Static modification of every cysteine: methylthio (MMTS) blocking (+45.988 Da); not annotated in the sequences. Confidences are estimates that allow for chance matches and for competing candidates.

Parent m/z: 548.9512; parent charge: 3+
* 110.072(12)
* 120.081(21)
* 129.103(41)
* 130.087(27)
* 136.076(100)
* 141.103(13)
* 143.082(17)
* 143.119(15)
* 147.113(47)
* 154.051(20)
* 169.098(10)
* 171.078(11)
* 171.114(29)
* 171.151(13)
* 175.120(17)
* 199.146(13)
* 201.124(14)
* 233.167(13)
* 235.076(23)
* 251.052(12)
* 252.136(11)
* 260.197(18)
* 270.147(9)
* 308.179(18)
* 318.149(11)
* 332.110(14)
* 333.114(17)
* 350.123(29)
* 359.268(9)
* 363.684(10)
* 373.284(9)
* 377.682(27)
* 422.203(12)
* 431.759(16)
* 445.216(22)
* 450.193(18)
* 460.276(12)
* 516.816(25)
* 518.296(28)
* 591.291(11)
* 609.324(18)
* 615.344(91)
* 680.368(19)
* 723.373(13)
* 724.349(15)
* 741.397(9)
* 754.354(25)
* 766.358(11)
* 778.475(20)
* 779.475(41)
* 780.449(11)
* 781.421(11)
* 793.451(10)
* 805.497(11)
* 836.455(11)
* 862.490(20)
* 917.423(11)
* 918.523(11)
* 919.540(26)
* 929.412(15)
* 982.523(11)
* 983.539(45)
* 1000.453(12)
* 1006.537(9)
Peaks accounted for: 175.120 is y(1) | 518.296 is y(4) | 615.344 is y(5) | 308.179 is y(5)^2+ | 1006.537 is y(8) | 741.397 is y(12)^2+ | 754.354 is b(6) | 377.682 is b(6)^2+ | 917.423 is b(7) | 591.291 is internal PQLHD | 110.072 is Imm-H | 136.076 is Imm-Y
Match: YPQLHDYLPTLER [confident, 99%]
Modifications: none | Error: +0.6 ppm | Share of listed intensity explained: 28% | Bond coverage: 7 of 12 | Protein: Fatty acid elongase 2 (ELO2, P25358) | Protein positions: 16-28 | Precursor neutral mass: 1643.832 Da

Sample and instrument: Source organism: Saccharomyces cerevisiae. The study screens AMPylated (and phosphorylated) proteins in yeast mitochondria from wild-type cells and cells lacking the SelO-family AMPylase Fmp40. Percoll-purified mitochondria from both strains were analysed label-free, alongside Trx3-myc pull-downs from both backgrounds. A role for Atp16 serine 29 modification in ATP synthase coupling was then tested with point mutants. Sample details: material: mitochondria; method: Orbitrap Exploris 480, DDA positive mode. Proteolytic enzyme: trypsin.